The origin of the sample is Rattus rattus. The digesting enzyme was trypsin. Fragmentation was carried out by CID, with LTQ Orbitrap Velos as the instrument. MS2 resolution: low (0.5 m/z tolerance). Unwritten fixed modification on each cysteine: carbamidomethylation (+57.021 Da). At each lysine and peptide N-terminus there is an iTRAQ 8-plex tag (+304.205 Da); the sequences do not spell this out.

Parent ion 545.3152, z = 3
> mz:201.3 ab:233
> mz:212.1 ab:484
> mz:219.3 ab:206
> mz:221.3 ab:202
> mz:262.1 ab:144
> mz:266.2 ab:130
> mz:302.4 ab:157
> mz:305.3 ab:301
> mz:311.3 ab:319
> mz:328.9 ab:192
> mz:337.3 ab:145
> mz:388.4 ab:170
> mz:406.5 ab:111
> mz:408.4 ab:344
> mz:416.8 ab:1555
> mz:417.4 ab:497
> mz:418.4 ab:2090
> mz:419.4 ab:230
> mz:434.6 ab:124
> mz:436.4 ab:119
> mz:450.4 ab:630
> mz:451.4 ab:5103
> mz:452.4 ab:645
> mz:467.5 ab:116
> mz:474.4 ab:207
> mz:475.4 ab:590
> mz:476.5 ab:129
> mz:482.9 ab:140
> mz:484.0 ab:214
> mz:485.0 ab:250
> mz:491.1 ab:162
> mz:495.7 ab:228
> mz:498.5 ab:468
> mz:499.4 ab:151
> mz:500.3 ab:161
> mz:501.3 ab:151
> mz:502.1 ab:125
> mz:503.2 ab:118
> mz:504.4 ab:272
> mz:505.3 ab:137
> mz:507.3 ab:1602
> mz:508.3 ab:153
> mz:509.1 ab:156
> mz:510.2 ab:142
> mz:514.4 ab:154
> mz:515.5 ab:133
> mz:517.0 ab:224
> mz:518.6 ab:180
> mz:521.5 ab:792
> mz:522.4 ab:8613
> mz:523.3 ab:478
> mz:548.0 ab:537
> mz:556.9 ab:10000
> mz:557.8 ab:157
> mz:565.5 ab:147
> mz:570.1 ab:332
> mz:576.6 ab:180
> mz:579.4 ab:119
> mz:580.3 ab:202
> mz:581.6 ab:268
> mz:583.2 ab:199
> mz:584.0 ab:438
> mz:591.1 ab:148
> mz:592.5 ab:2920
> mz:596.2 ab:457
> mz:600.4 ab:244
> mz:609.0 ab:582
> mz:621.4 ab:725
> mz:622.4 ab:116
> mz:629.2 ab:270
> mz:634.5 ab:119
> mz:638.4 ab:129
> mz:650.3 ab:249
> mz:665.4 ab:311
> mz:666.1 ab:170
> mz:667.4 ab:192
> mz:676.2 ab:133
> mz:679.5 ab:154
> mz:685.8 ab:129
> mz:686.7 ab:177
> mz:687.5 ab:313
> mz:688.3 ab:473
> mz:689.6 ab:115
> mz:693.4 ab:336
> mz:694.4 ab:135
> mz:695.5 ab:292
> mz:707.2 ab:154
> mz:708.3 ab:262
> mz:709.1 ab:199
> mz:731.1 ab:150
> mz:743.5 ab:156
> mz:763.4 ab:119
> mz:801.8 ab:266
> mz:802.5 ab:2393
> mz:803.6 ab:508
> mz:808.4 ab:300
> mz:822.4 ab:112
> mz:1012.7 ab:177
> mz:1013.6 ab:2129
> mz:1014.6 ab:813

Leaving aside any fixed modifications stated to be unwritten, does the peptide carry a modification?
Nope.

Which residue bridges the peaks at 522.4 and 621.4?
The residue matching the gap of 99.0 is valine (V), residue mass 99.1.

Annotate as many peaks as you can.
  451.4 y1
  522.4 y2
  621.4 y3
  311.3 y3^2
  416.8 y5^2
  474.4 y6^2
  580.3 y8^2
  609.0 y9^2
  418.4 b1
  475.4 b2
  687.5 b4
  802.5 b5
  450.4 b6^2
  1013.6 b7
  507.3 b7^2
  556.9 b8^2
  592.5 b9^2
  504.4 y2-H2O
  419.4 b1 13C
  452.4 y1 13C
  476.5 b2 13C
  523.3 y2 13C
  622.4 y3 13C
  803.6 b5 13C
  1014.6 b7 13C

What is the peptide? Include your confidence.
LGPDDPNVAK
Est. probability: 0.99

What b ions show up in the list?
b1, b2, b4, b5, b6, b7, b8 and b9.

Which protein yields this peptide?
Kinesin light chain 1 (Klc1, P37285, Rattus norvegicus), residues 373 to 382; the same sequence is also encoded elsewhere (other genes: 2).

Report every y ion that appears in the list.
y1, y2, y3, y5, y6, y8 and y9.